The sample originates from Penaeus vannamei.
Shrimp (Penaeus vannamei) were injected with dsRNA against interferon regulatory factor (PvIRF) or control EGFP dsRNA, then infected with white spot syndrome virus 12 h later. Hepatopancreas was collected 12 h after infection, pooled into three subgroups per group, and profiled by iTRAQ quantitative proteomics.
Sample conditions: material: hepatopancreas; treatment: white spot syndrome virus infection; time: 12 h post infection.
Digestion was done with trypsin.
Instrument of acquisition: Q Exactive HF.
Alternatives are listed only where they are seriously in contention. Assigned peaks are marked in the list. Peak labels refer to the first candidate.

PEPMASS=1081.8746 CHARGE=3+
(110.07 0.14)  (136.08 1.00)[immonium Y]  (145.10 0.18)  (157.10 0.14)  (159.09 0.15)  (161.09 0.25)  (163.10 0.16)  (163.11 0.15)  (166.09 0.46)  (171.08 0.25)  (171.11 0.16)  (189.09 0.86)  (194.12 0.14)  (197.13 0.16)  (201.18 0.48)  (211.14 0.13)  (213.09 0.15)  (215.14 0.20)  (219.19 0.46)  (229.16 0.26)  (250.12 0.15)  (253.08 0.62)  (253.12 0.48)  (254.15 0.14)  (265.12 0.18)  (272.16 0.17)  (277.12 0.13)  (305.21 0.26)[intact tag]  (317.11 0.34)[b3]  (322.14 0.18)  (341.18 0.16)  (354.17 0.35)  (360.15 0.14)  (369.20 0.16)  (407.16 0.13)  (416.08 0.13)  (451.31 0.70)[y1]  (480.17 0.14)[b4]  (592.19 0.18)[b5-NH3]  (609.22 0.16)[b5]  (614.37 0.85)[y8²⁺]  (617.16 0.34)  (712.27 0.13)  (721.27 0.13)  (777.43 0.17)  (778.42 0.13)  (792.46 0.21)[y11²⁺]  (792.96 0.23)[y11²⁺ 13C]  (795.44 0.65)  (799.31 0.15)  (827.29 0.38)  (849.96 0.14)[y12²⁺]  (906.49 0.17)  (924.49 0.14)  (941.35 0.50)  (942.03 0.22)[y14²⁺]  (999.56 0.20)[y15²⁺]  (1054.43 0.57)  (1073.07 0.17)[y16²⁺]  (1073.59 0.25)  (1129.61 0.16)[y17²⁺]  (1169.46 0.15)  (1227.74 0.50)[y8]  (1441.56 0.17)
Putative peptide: SDNYEFETLFDALDNIEPPTRPLDK[+304.2054]
Confidence: 90%
Chemical formula: C138[13C]7H219N34[15N]O49
Calculated monoisotopic mass: 3242.5926 Da
Cleavages seen: 11 of 24
Residues the ladder does not order: S1-N3, F6-T8, A12-L13, N15-E17, P18-D24